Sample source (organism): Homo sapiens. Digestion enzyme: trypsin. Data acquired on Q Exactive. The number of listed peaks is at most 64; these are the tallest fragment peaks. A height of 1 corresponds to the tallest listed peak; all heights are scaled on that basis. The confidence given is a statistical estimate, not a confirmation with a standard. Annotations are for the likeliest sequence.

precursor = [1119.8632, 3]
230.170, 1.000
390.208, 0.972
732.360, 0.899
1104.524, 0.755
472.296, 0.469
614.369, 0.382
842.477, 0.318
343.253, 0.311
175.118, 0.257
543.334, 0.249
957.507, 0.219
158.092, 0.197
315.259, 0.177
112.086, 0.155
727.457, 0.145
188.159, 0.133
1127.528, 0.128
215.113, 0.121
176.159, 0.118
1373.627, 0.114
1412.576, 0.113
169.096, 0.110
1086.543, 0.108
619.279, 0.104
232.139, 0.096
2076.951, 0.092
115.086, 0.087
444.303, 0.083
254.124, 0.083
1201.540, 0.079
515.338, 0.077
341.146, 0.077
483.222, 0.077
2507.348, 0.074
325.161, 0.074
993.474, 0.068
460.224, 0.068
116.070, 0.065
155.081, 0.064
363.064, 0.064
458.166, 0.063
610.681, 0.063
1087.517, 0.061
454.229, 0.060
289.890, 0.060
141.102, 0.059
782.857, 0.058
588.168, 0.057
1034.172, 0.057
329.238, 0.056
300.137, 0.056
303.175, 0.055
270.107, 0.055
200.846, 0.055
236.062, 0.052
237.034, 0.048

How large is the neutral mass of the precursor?
3356.568 Da [(m/z − 1.00728) × 3].

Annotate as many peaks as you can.
y1: 175.118
y2: 232.139
y3: 303.175
y4: 390.208
y7: 619.279
y8: 732.360
y12: 1104.524
y15: 1373.627
b1: 343.253
b2: 472.296
b3: 543.334
b4: 614.369
b5: 727.457
b6: 842.477
b7: 957.507
b8: 1086.543
b20²⁺: 1127.528
y1-NH3: 158.092
y2-NH3: 215.113
y13-H2O: 1201.540
a1: 315.259
a2: 444.303
a3: 515.338
int PA-CO: 141.102
int PG: 155.081
int PA: 169.096
int PGN(deam): 270.107
int PAM: 300.137
immonium R-NH3: 112.086
tag ion: 230.170

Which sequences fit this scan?
1. (tmt)-LQ(deam)AALDDEEAGGRPAMEPGN(deam)GSLDLGGDSAGR, 99%